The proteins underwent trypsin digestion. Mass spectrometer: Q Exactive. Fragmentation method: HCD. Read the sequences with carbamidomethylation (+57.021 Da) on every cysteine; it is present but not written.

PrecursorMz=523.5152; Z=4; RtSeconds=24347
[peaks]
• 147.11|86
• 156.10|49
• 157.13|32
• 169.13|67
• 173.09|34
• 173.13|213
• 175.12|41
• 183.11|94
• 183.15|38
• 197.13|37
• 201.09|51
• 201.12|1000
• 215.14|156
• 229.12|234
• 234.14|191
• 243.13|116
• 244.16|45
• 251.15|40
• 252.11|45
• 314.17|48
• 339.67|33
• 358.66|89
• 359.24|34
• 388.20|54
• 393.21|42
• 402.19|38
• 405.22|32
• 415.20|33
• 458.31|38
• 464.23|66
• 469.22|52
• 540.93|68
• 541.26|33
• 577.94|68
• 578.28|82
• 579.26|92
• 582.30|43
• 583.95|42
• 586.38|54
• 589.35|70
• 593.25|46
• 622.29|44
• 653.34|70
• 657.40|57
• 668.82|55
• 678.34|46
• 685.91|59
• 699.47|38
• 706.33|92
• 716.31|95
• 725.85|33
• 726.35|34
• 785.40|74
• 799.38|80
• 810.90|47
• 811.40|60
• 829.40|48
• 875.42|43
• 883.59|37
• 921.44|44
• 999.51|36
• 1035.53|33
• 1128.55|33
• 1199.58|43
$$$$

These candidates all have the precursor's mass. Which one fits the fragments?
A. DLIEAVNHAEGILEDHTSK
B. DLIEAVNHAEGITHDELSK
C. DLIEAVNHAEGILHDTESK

Selected: C, DLIEAVNHAEGILHDTESK. Compare the matched b and y ions: 16 for A, 14 for B and 18 for C.

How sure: 0.99
Fragment ions:
y1: 147.11
y3-H2O(2+): 173.09
internal EA: 201.09
a2: 201.12
internal IE-CO: 215.14
b2: 229.12
y2: 234.14
internal IE: 243.13
internal LH: 251.15
internal NH: 252.11
internal IEA: 314.17
y6(2+): 358.66
y7(2+): 415.20
y4: 464.23
y15(3+): 540.93
y5: 579.26
y16(3+): 583.95
y12(2+): 668.82
y6: 716.31
y13(2+): 725.85
y13(2+)+i: 726.35
y15(2+): 810.90
y15(2+)+i: 811.40
y7: 829.40
y16(2+): 875.42
y9: 999.51
y10: 1128.55
y11: 1199.58